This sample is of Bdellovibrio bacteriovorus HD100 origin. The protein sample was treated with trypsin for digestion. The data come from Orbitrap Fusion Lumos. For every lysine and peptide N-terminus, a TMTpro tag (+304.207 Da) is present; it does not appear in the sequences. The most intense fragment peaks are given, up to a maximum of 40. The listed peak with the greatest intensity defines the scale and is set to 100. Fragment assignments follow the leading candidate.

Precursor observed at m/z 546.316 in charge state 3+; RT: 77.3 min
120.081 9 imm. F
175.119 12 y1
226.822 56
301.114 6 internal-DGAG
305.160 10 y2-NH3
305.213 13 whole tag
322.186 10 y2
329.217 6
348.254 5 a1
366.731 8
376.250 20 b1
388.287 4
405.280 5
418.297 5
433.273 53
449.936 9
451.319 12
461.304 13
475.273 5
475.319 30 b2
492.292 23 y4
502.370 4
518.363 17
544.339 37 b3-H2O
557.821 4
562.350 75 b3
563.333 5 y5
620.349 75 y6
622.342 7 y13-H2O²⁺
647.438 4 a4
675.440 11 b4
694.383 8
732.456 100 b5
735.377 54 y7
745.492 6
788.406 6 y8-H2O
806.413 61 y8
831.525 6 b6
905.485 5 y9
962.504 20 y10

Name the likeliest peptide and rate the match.
AVSIGVADGAGIFR
Assignment confidence: 99%

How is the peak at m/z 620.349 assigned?
m/z 620.349 = y6; the last 6 residues (GAGIFR), charge 1+.

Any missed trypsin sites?
No site was missed.

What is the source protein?
Uncharacterized protein (Bd0551, Q6MQC4), residues 552 to 565.